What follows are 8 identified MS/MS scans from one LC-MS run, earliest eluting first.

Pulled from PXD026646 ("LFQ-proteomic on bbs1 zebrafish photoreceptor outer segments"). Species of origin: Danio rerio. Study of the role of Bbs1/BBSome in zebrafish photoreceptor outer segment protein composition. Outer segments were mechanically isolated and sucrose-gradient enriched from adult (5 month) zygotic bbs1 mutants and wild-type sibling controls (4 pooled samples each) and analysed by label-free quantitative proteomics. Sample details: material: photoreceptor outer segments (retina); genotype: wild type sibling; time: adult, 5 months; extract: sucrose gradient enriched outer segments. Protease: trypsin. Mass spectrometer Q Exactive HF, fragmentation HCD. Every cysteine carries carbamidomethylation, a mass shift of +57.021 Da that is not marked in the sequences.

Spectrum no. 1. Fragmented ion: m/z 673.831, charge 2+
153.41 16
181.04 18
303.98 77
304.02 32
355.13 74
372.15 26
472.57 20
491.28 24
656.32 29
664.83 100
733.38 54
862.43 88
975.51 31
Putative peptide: QDQIENQTAATK (confidence 90%)
Chemical formula: C54H91N17O23
Observed mass: 1345.647 Da
Fragment ions: 355.13 b3-NH3+; 372.15 b3+; 491.28 y5+; 664.83 precursor-H2O++; 733.38 y7+; 862.43 y8+; 975.51 y9+

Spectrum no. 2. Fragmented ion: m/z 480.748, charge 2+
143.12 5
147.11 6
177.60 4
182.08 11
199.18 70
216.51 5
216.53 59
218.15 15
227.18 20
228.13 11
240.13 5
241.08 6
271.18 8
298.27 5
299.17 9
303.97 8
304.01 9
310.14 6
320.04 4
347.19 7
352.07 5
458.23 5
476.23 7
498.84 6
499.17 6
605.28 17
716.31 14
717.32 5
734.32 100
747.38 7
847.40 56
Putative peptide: ILEEEEAK (confidence 99%)
Chemical formula: C41H69N9O17
Observed mass: 959.481 Da
Fragment ions: 147.11 y1+; 199.18 a2+; 218.15 y2+; 227.18 b2+; 347.19 y3+; 458.23 y4-H2O+; 476.23 y4+; 605.28 y5+; 716.31 y6-H2O+; 734.32 y6+; 847.40 y7+

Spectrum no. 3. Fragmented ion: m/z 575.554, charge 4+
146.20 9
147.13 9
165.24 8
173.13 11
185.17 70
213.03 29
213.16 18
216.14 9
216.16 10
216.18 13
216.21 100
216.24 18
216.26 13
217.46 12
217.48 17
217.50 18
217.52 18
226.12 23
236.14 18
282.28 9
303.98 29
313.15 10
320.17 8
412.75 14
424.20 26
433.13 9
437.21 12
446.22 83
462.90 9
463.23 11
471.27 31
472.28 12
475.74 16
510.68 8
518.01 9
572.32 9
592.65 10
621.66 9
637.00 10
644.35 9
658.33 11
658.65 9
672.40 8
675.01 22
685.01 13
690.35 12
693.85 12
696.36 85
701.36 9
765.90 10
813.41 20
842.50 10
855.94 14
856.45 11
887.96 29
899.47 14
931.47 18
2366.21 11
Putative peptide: VIPQSPM(+15.99)HLRPPSAAETPAQR (confidence 90%)
Chemical formula: C99H163N31O30S
Observed mass: 2298.187 Da
Fragment ions: 185.17 a2+; 213.16 b2+; 236.14 y4++; 313.15 internal PQS; 471.27 y4+; 572.32 y5+; 696.36 y19+++; 701.36 y6+; 765.90 y14++; 855.94 b16-NH3++; 887.96 y16++; 899.47 y17-CH4SO++; 931.47 y17++

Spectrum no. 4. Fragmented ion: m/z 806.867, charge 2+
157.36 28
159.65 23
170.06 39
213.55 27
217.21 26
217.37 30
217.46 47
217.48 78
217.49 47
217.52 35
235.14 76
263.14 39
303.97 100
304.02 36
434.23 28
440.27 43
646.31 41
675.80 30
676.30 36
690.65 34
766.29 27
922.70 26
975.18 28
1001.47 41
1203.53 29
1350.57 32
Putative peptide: YVFDSAFHPDTGEK (confidence 90%)
Chemical formula: C74H101N17O24
Observed mass: 1611.719 Da
Fragment ions: 235.14 a2+; 263.14 b2+; 434.23 y4+; 646.31 y6+; 675.80 y12++; 676.30 y12++ 13C; 1001.47 y9+; 1203.53 y11+

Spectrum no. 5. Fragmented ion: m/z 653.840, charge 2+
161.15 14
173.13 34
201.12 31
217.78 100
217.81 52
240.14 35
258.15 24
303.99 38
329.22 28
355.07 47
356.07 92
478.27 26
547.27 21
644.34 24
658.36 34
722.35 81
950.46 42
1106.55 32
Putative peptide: VTGVDIPM(+15.99)PYAK (confidence 90%)
Chemical formula: C59H95N13O18S
Observed mass: 1305.665 Da
Fragment ions: 173.13 a2+; 201.12 b2+; 240.14 b3-H2O+; 258.15 b3+; 478.27 y4+; 658.36 y6-CH4SO+; 722.35 y6+; 950.46 y8+; 1106.55 y10+

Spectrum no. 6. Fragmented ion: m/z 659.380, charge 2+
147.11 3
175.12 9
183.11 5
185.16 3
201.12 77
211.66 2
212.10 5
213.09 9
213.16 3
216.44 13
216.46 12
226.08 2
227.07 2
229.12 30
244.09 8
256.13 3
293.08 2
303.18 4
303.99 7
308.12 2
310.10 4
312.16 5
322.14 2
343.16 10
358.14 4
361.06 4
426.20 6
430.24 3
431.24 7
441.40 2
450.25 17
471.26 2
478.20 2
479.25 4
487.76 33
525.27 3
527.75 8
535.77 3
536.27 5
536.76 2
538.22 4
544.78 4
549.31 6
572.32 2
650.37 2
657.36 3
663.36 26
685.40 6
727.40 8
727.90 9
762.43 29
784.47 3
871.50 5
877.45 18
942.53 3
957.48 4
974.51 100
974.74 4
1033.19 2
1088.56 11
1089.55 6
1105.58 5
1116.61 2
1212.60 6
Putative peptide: VLYASVLTAQPR (confidence 90%)
Chemical formula: C60H100N16O17
Observed mass: 1316.745 Da
Fragment ions: 175.12 y1+; 185.16 a2+; 213.16 b2+; 471.26 y4+; 572.32 y5+; 650.37 precursor-H2O++; 685.40 y6+; 784.47 y7+; 871.50 y8+; 942.53 y9+; 1088.56 y10-NH3+; 1105.58 y10+

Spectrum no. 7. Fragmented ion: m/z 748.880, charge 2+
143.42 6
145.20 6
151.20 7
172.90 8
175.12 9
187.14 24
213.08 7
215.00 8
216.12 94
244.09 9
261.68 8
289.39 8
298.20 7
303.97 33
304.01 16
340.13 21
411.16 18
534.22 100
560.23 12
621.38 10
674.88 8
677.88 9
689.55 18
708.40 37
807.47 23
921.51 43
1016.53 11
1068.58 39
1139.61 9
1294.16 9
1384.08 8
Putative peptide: ENNAFNVSSFVLR (confidence 99%)
Chemical formula: C66H101N19O21
Observed mass: 1495.745 Da
Fragment ions: 175.12 y1+; 244.09 b2+; 340.13 b3-H2O+; 411.16 b4-H2O+; 708.40 y6+; 807.47 y7+; 921.51 y8+; 1068.58 y9+; 1139.61 y10+

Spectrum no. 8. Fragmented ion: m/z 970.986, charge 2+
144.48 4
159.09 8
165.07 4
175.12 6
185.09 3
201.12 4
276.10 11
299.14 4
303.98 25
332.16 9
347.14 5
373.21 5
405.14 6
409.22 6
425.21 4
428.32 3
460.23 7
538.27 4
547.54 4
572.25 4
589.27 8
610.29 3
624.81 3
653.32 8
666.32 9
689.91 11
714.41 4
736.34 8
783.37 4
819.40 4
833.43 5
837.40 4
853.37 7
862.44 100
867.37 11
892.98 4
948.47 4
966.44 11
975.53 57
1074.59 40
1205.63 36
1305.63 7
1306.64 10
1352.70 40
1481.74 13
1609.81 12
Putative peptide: LAM(+15.99)QEFMVLPVGAESFR (confidence 99%)
Chemical formula: C87H137N21O25S2
Observed mass: 1939.957 Da
Fragment ions: 175.12 y1+; 276.10 internal M(+15.99)Q; 332.16 b3+; 347.14 internal AM(+15.99)Q; 405.14 internal M(+15.99)QE; 409.22 y3+; 460.23 b4+; 538.27 y4+; 589.27 b5+; 666.32 y6+; 736.34 b6+; 862.44 y8+; 867.37 b7+; 966.44 b8+; 975.53 y9+; 1074.59 y10+; 1205.63 y11+; 1352.70 y12+; 1481.74 y13+; 1609.81 y14+